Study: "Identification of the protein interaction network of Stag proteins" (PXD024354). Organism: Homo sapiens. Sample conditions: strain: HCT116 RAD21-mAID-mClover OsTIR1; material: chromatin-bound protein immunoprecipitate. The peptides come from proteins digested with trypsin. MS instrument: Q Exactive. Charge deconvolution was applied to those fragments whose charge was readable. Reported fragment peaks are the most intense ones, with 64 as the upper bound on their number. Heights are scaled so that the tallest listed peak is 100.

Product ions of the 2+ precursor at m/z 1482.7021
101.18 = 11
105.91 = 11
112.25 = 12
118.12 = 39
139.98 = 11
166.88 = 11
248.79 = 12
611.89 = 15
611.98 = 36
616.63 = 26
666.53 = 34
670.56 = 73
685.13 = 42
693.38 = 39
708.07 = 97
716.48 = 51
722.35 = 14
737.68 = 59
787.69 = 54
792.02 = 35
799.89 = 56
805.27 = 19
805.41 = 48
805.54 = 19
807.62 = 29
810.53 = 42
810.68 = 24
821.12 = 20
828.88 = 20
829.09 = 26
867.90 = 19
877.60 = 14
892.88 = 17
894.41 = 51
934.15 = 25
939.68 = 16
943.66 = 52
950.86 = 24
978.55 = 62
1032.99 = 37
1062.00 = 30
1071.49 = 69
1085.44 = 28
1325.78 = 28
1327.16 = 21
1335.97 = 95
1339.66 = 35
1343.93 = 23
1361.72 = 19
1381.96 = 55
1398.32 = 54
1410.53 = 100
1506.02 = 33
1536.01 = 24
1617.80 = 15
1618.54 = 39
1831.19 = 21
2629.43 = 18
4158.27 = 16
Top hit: no reliable match
Neutral mass: 2963.390 Da